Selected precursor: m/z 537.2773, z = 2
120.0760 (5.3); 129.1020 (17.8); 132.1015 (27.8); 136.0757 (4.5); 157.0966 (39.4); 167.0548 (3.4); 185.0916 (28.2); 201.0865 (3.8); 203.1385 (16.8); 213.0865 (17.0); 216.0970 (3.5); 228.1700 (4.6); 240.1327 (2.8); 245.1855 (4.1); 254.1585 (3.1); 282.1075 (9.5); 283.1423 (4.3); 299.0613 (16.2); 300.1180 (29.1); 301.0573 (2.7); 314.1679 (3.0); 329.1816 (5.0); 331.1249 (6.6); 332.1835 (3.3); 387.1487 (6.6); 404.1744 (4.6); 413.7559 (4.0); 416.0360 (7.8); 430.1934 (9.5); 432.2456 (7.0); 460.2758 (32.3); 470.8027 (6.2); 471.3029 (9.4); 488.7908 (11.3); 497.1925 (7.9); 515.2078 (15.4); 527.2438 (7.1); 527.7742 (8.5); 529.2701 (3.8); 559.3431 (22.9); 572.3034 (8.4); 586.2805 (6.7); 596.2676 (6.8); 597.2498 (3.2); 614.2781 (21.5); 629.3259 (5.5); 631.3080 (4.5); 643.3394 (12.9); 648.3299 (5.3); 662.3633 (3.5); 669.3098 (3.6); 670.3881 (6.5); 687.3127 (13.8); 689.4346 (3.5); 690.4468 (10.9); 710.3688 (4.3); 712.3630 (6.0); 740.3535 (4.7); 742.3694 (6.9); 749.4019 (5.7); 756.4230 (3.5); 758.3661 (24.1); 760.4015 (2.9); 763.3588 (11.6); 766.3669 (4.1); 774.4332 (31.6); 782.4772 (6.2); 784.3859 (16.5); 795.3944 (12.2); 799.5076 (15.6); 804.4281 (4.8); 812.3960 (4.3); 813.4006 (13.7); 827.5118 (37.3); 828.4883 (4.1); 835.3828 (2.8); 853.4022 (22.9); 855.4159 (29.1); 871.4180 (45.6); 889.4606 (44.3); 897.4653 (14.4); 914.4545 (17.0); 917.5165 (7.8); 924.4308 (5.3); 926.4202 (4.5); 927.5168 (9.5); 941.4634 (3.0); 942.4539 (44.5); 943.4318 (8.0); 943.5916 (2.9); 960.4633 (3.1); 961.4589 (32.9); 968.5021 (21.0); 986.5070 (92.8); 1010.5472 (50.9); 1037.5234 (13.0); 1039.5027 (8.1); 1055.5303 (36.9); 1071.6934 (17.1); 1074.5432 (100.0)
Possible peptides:
- SPDSQVKEAL	0.99
Monoisotopic mass: 1072.5401 Da | Share of listed intensity explained: 48% | Bond coverage: 9 of 9 | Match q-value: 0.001 | Source protein: Nucleolar pre-ribosomal-associated protein 1 (URB1, O60287) | Protein's organism: Homo sapiens | Order taken from the database: none
Identified fragments: [(132.1015, "y1"), (203.1385, "y2"), (332.1835, "y3"), (460.2758, "y4"), (559.3431, "y5"), (774.4332, "y7"), (889.4606, "y8"), (986.5070, "y9"), (185.0916, "b2"), (300.1180, "b3"), (387.1487, "b4"), (515.2078, "b5"), (614.2781, "b6"), (742.3694, "b7"), (871.4180, "b8"), (942.4539, "b9"), (314.1679, "y3-H2O"), (756.4230, "y7-H2O"), (968.5021, "y9-H2O"), (282.1075, "b3-H2O"), (497.1925, "b5-H2O"), (596.2676, "b6-H2O"), (597.2498, "b6-NH3"), (853.4022, "b8-H2O"), (157.0966, "a2"), (586.2805, "a6"), (914.4545, "a9"), (201.0865, "EA internal"), (213.0865, "PD internal"), (216.0970, "SQ internal"), (228.1700, "VK internal"), (329.1816, "KEA internal"), (331.1249, "DSQ internal"), (430.1934, "DSQV internal"), (527.2438, "PDSQV internal")]

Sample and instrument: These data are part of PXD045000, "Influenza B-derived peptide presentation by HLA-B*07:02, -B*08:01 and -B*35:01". Material from Homo sapiens was analysed. Conditions of this sample: strain: C1R.B*07:02; material: B-lymphoblastoid cells; genotype: transfected with HLA-B*07:02; treatment: uninfected; extract: HLA class I peptides immunopurified with W6/32 antibody; fraction: pool 1. Peptides analyzed as is, no protease digest. Data acquired on Q Exactive.